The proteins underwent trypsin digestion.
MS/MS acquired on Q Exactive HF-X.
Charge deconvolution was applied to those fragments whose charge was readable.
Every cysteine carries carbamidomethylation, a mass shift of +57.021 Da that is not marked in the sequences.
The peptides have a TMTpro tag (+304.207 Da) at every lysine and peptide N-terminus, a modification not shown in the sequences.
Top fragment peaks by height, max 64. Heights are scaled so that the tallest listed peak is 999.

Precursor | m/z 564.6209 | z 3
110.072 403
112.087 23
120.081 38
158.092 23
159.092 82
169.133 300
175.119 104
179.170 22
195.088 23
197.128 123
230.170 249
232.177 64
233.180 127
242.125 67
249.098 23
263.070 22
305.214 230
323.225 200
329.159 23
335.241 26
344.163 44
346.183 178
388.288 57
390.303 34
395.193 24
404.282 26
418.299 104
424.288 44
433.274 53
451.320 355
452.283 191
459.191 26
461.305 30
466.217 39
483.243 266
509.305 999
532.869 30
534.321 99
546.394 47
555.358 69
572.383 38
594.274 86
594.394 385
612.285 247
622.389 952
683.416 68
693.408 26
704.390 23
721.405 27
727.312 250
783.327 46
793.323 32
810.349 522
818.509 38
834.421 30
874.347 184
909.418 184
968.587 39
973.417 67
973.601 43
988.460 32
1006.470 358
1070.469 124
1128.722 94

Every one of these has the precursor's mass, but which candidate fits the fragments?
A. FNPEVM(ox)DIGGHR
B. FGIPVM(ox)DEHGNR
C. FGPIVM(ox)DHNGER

FGIPVM(ox)DEHGNR, listed as B. Totals of matched b and y ions: 2 for A, 13 for B and 8 for C.

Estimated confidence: firm, 99%
Ion assignments: Imm-H at 110.072 | Imm-R-NH3 at 112.087 | Imm-F at 120.081 | y1-NH3 at 158.092 | int PV-CO at 169.133 | y1 at 175.119 | int HG at 195.088 | int PV at 197.128 | y4²⁺ at 242.125 | int M(ox)D at 263.070 | tag ion at 305.214 | y3-NH3 at 329.159 | int PVM(ox) at 344.163 | y3 at 346.183 | a1 at 424.288 | b1 at 452.283 | int PVM(ox)D at 459.191 | y4-NH3 at 466.217 | y4 at 483.243 | b2 at 509.305 | y5-H2O at 594.274 | a3 at 594.394 | y5 at 612.285 | b3 at 622.389 | y6 at 727.312 | y7-CH4SO at 810.349 | b5 at 818.509 | y7 at 874.347 | y8-CH4SO at 909.418 | y8 at 973.417 | y9-CH4SO at 1006.470 | y9 at 1070.469